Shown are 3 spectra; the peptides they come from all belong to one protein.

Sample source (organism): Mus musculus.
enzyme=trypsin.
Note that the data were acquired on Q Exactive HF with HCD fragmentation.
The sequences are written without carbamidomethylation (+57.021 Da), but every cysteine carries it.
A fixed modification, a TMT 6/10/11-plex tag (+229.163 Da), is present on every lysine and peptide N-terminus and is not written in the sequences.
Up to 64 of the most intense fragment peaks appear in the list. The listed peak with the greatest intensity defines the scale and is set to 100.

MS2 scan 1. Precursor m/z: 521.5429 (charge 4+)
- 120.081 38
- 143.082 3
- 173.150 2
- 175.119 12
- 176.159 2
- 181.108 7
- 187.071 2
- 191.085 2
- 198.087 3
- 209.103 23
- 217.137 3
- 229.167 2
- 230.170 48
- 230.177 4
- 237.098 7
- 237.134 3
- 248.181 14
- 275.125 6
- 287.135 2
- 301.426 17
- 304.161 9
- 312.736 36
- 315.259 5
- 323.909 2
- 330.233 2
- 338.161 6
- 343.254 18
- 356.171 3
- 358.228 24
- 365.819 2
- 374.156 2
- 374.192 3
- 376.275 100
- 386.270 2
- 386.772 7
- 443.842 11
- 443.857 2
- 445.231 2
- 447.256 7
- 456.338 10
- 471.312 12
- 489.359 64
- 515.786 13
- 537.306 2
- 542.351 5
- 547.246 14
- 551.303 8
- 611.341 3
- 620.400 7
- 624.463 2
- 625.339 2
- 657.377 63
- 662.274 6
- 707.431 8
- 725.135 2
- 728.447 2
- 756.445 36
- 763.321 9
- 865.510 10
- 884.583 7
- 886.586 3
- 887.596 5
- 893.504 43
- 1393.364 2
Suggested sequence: QIADVHHAFQSMIK
Probability: 0.99
Other possibilities: none in contention
Peak assignments:
- 120.081 38 (imm(F))
- 143.082 3 (?)
- 173.150 2 (?)
- 175.119 12 (?)
- 176.159 2 (?)
- 181.108 7 (int. HA-CO)
- 187.071 2 (int. AD)
- 191.085 2 (?)
- 198.087 3 (?)
- 209.103 23 (int. HA)
- 217.137 3 (?)
- 229.167 2 (?)
- 230.170 48 (tag ion)
- 230.177 4 (?)
- 237.098 7 (?)
- 237.134 3 (int. VH)
- 248.181 14 (?)
- 275.125 6 (int. HH)
- 287.135 2 (?)
- 301.426 17 (?)
- 304.161 9 (?)
- 312.736 36 (?)
- 315.259 5 (?)
- 323.909 2 (?)
- 330.233 2 (a1)
- 338.161 6 (?)
- 343.254 18 (?)
- 356.171 3 (int. HAF)
- 358.228 24 (b1)
- 365.819 2 (?)
- 374.156 2 (?)
- 374.192 3 (int. VHH)
- 376.275 100 (y1)
- 386.270 2 (?)
- 386.772 7 (?)
- 443.842 11 (?)
- 443.857 2 (?)
- 445.231 2 (int. VHHA)
- 447.256 7 (b6++)
- 456.338 10 (?)
- 471.312 12 (b2)
- 489.359 64 (y2)
- 515.786 13 (b7++)
- 537.306 2 (?)
- 542.351 5 (b3)
- 547.246 14 (?)
- 551.303 8 (b8++)
- 611.341 3 (?)
- 620.400 7 (y3)
- 624.463 2 (?)
- 625.339 2 (?)
- 657.377 63 (b4)
- 662.274 6 (?)
- 707.431 8 (y4)
- 725.135 2 (?)
- 728.447 2 (a5)
- 756.445 36 (b5)
- 763.321 9 (?)
- 865.510 10 (a6)
- 884.583 7 (?)
- 886.586 3 (?)
- 887.596 5 (?)
- 893.504 43 (b6)
- 1393.364 2 (?)

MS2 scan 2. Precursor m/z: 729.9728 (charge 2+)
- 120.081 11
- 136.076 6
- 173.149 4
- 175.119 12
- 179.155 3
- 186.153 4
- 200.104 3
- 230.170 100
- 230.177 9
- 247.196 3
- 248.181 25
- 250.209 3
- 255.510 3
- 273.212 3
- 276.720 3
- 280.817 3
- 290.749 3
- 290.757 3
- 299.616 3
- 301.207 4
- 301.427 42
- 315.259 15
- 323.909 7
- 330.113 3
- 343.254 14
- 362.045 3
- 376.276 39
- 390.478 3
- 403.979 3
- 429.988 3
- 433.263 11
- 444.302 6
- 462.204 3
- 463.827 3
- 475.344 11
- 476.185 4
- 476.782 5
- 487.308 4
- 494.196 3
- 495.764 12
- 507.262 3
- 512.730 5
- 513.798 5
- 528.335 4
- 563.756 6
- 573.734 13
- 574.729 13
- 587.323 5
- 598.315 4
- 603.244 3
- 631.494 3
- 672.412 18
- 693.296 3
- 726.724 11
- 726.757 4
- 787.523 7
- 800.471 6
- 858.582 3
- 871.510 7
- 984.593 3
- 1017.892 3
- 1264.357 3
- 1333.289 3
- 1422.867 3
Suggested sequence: LTLDQALVK
Probability: 0.99
Other possibilities: none in contention
Peak assignments:
- 120.081 11 (?)
- 136.076 6 (?)
- 173.149 4 (?)
- 175.119 12 (?)
- 179.155 3 (?)
- 186.153 4 (?)
- 200.104 3 (?)
- 230.170 100 (tag ion)
- 230.177 9 (?)
- 247.196 3 (?)
- 248.181 25 (?)
- 250.209 3 (?)
- 255.510 3 (?)
- 273.212 3 (?)
- 276.720 3 (?)
- 280.817 3 (?)
- 290.749 3 (?)
- 290.757 3 (?)
- 299.616 3 (?)
- 301.207 4 (?)
- 301.427 42 (?)
- 315.259 15 (a1)
- 323.909 7 (?)
- 330.113 3 (?)
- 343.254 14 (b1)
- 362.045 3 (?)
- 376.276 39 (y1)
- 390.478 3 (?)
- 403.979 3 (?)
- 429.988 3 (?)
- 433.263 11 (?)
- 444.302 6 (b2)
- 462.204 3 (?)
- 463.827 3 (?)
- 475.344 11 (y2)
- 476.185 4 (?)
- 476.782 5 (?)
- 487.308 4 (?)
- 494.196 3 (?)
- 495.764 12 (?)
- 507.262 3 (?)
- 512.730 5 (?)
- 513.798 5 (?)
- 528.335 4 (?)
- 563.756 6 (?)
- 573.734 13 (?)
- 574.729 13 (?)
- 587.323 5 (?)
- 598.315 4 (?)
- 603.244 3 (?)
- 631.494 3 (?)
- 672.412 18 (b4)
- 693.296 3 (?)
- 726.724 11 (?)
- 726.757 4 (?)
- 787.523 7 (y5)
- 800.471 6 (b5)
- 858.582 3 (?)
- 871.510 7 (b6)
- 984.593 3 (b7)
- 1017.892 3 (?)
- 1264.357 3 (?)
- 1333.289 3 (?)
- 1422.867 3 (?)

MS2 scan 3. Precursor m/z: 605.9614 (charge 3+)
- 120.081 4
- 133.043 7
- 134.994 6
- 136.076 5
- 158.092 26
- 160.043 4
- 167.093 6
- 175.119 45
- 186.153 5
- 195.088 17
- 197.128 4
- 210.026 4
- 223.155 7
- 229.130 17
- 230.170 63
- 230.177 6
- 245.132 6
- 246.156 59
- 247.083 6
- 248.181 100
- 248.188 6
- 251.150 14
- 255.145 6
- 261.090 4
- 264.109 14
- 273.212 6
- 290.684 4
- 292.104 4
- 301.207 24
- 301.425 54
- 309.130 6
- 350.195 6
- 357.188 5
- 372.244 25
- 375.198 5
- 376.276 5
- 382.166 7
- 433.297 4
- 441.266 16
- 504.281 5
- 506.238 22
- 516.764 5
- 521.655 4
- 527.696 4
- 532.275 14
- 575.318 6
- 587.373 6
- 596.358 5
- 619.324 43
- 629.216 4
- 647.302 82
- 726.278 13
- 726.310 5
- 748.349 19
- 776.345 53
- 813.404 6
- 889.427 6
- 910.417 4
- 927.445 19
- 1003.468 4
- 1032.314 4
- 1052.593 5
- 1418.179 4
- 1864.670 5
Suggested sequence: AACDEINGHLMEAR
Probability: 0.99
Other possibilities: none in contention
Peak assignments:
- 120.081 4 (?)
- 133.043 7 (imm(C(cam)))
- 134.994 6 (?)
- 136.076 5 (?)
- 158.092 26 (y1-NH3)
- 160.043 4 (?)
- 167.093 6 (int. GH-CO)
- 175.119 45 (y1)
- 186.153 5 (?)
- 195.088 17 (int. GH)
- 197.128 4 (?)
- 210.026 4 (?)
- 223.155 7 (int. HL-CO)
- 229.130 17 (y2-NH3)
- 230.170 63 (tag ion)
- 230.177 6 (?)
- 245.132 6 (int. LM)
- 246.156 59 (y2)
- 247.083 6 (?)
- 248.181 100 (?)
- 248.188 6 (?)
- 251.150 14 (int. HL)
- 255.145 6 (?)
- 261.090 4 (int. ME)
- 264.109 14 (?)
- 273.212 6 (a1)
- 290.684 4 (?)
- 292.104 4 (?)
- 301.207 24 (b1)
- 301.425 54 (?)
- 309.130 6 (int. NGH)
- 350.195 6 (?)
- 357.188 5 (y3-H2O)
- 372.244 25 (b2)
- 375.198 5 (y3)
- 376.276 5 (?)
- 382.166 7 (?)
- 433.297 4 (?)
- 441.266 16 (?)
- 504.281 5 (a3)
- 506.238 22 (y4)
- 516.764 5 (?)
- 521.655 4 (?)
- 527.696 4 (?)
- 532.275 14 (b3)
- 575.318 6 (?)
- 587.373 6 (?)
- 596.358 5 (?)
- 619.324 43 (y5)
- 629.216 4 (?)
- 647.302 82 (b4)
- 726.278 13 (?)
- 726.310 5 (?)
- 748.349 19 (a5)
- 776.345 53 (b5)
- 813.404 6 (y7)
- 889.427 6 (b6)
- 910.417 4 (y8-NH3)
- 927.445 19 (y8)
- 1003.468 4 (b7)
- 1032.314 4 (?)
- 1052.593 5 (?)
- 1418.179 4 (?)
- 1864.670 5 (?)

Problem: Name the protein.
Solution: Nesprin-1 (Syne1, Q6ZWR6).